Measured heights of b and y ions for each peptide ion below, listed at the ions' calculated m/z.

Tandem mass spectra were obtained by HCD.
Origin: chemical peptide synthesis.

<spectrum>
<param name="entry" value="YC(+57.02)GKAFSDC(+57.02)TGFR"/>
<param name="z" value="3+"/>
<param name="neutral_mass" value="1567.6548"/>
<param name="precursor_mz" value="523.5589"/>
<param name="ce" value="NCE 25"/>
<mz_values>623.288 703.303 480.257 324.101 379.209 640.287 842.346 755.314 465.195 1060.452 320.647 989.415 594.777 175.119 727.323 929.382 421.677 364.165 545.210 378.161 322.187 240.632 509.218 407.681 814.355 580.255 381.123 1089.413 595.734 1188.547</mz_values>
<intensity_values>100 82 30 24 23 22 12 11 9 8 7 7 4 4 4 4 3 3 3 3 2 2 2 2 2 2 1 1 1 1</intensity_values>
<ion>"y11(2+)" "y12(2+)" "y4" "b2" "y3" "y5" "y7" "y6" "b8(2+)" "y9" "y5(2+)" "y8" "y10(2+)" "y1" "b6" "b8" "y7(2+)" "b6(2+)" "b9(2+)" "y6(2+)" "y2" "y4(2+)" "b4" "b7(2+)" "b7" "b5" "b3" "b9" "b10(2+)" "y10"</ion>
</spectrum>

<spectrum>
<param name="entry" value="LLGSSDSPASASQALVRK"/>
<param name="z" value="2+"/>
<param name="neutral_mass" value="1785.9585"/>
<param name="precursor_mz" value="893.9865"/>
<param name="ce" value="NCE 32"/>
<mz_values>1127.653 1214.685 780.902 959.563 801.494 227.175 1560.798 872.531 564.330 1329.712 1416.744 303.214 1030.600 837.444 607.846 402.282 586.404 284.197 515.366 714.462 752.392 573.288 660.320 1503.776 708.876 371.229 665.360 147.113 480.285 757.373 458.261 515.804</mz_values>
<intensity_values>100 39 29 28 27 21 21 18 18 18 16 15 15 13 13 11 10 10 9 7 7 7 5 4 4 4 3 2 2 2 1 1</intensity_values>
<ion>"y11" "y12" "y16(2+)" "y9" "y7" "b2" "y16" "y8" "y11(2+)" "y13" "y14" "y2" "y10" "y17(2+)" "y12(2+)" "y3" "y5" "b3" "y4" "y6" "y15(2+)" "b6" "b7" "y15" "y14(2+)" "b4" "y13(2+)" "y1" "y9(2+)" "b8" "b5" "y10(2+)"</ion>
</spectrum>

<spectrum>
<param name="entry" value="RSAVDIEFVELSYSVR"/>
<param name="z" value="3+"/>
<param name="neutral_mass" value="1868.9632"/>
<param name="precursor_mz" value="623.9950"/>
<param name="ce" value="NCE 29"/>
<mz_values>771.400 611.315 853.441 918.468 724.399 524.283 1146.579 529.273 642.357 952.510 175.119 1017.536 459.738 509.272 361.219 386.203 1099.578 573.793 813.922 755.383 321.682 857.438 274.187</mz_values>
<intensity_values>100 80 74 73 58 33 26 24 22 22 20 18 18 14 13 12 10 9 8 6 5 4 4</intensity_values>
<ion>"b7" "y5" "y7" "b8" "y6" "y4" "b10" "b5" "b6" "y8" "y1" "b9" "b8(2+)" "b9(2+)" "y3" "b7(2+)" "y9" "b10(2+)" "y14(2+)" "b13(2+)" "b6(2+)" "y15(2+)" "y2"</ion>
</spectrum>

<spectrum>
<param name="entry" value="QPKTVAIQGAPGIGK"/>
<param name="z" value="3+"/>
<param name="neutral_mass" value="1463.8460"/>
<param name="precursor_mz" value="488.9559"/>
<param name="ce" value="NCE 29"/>
<mz_values>599.351 471.293 727.410 147.113 204.134 236.150 625.367 364.208 374.240 317.218 738.451 455.261 840.494 554.330 228.134 226.119 420.751 313.187</mz_values>
<intensity_values>100 88 35 21 20 19 15 10 9 5 4 3 3 3 3 3 3 2</intensity_values>
<ion>"y7" "y5" "y8" "y1" "y2" "y5(2+)" "b6" "y8(2+)" "y4" "y3" "b7" "b4" "y9" "b5" "b4(2+)" "b2" "y9(2+)" "b6(2+)"</ion>
</spectrum>

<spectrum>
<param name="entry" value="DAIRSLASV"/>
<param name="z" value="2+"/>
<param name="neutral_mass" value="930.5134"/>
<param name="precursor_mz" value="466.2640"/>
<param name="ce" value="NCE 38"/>
<mz_values>205.118 118.086 727.410 656.373 543.289 456.257 814.442 745.457 187.071 632.373 300.155 276.155 816.494 228.632</mz_values>
<intensity_values>100 93 77 76 55 38 21 20 17 17 10 2 1 1</intensity_values>
<ion>"y2" "y1" "b7" "b6" "b5" "b4" "b8" "y7" "b2" "y6" "b3" "y3" "y8" "b4(2+)"</ion>
</spectrum>

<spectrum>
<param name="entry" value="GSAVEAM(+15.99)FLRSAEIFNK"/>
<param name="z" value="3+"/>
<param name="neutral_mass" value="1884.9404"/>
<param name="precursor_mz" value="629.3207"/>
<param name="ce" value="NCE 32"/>
<mz_values>786.398 721.877 835.932 261.156 261.158 408.224 147.113 216.098 871.451 686.358 145.061 521.308 315.166 612.840 482.764 922.434 650.351 131.081 808.420 1165.567 539.306 964.521 444.209 721.388 583.287 1077.605 1224.674</mz_values>
<intensity_values>100 43 33 26 26 20 17 17 12 11 11 9 8 6 5 5 4 4 3 3 3 3 3 2 1 1 1</intensity_values>
<ion>"y13(2+)" "y12(2+)" "y14(2+)" "y2" "y4(2+)" "y3" "y1" "b3" "y15(2+)" "y11(2+)" "b2" "y4" "b4" "y10(2+)" "y8(2+)" "b9" "y5" "y2(2+)" "y7" "b11" "y9(2+)" "y8" "b5" "y6" "b11(2+)" "y9" "y10"</ion>
</spectrum>